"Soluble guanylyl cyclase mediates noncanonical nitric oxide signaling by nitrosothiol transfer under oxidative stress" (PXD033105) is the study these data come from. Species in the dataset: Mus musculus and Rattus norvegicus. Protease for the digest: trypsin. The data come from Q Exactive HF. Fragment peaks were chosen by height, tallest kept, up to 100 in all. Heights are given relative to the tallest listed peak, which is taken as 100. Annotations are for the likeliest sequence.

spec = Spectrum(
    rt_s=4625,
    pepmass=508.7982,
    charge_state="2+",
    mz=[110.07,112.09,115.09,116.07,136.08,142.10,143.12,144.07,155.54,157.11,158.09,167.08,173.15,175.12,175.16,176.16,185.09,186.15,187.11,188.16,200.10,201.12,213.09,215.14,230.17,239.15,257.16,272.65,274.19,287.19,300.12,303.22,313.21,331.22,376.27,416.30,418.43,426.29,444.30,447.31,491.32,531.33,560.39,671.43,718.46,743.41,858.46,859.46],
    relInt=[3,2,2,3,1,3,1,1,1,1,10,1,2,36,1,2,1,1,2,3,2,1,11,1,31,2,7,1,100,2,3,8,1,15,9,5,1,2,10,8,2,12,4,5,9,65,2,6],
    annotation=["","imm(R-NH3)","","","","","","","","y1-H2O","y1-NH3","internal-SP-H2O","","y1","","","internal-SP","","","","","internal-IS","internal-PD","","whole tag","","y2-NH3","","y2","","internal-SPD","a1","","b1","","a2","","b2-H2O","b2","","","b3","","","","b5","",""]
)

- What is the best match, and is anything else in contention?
  [TMT6plex]-TISPDVR, 0.90

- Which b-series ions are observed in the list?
  b1, b2, b3 and b5.

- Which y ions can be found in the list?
  y1 and y2.

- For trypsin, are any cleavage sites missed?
  None.